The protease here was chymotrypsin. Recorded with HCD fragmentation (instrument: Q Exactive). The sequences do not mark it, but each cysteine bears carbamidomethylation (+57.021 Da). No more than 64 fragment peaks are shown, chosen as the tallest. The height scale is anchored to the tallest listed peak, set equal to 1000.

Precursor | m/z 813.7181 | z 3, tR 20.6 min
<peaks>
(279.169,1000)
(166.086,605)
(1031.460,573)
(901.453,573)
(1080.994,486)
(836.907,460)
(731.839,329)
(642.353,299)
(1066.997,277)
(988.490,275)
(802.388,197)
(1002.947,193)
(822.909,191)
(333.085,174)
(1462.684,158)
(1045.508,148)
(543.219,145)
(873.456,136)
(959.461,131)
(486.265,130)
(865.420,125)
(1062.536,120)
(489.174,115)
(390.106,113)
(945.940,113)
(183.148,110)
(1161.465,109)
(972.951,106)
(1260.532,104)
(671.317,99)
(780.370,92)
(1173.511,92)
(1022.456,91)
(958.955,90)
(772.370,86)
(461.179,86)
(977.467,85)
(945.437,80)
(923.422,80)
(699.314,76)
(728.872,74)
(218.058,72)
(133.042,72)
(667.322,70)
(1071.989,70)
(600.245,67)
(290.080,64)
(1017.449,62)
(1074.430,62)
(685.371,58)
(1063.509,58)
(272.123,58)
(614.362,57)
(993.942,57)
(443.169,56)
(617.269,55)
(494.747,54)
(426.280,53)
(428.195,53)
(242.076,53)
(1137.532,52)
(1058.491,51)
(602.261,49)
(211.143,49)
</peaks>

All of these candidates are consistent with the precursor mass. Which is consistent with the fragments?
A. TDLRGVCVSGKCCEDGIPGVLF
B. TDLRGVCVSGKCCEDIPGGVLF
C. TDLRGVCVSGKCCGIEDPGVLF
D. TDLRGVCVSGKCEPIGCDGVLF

D
The matched b and y ions number 14 for A, 14 for B, 14 for C and 21 for D.

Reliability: confident, 99%
Assignments:
* 133.042 = imm C(cam)
* 166.086 = y1
* 183.148 = int(PI-CO)
* 211.143 = int(PI)
* 218.058 = int(GC)
* 272.123 = int(DGV)
* 279.169 = y2
* 290.080 = int(CE)
* 333.085 = int(GCD)
* 390.106 = int(GCDG)
* 426.280 = int(LRGV)
* 428.195 = int(PIGC)
* 486.265 = b4
* 494.747 = b9(2+)
* 543.219 = int(PIGCD)
* 600.245 = int(PIGCDG)
* 614.362 = a6
* 642.353 = b6
* 667.322 = b12(2+)
* 731.839 = b13(2+)
* 780.370 = b14(2+)
* 802.388 = b7
* 836.907 = b15(2+)
* 865.420 = b16(2+)
* 873.456 = a8
* 901.453 = b8
* 945.437 = b17(2+)
* 945.940 = b17(2+) iso1
* 959.461 = y9-H2O
* 977.467 = y9
* 988.490 = b9
* 993.942 = b18-H2O(2+)
* 1002.947 = b18(2+)
* 1022.456 = b19-H2O(2+)
* 1031.460 = b19(2+)
* 1045.508 = b10
* 1071.989 = b20-H2O(2+)
* 1080.994 = b20(2+)
* 1137.532 = b21(2+)
* 1462.684 = b13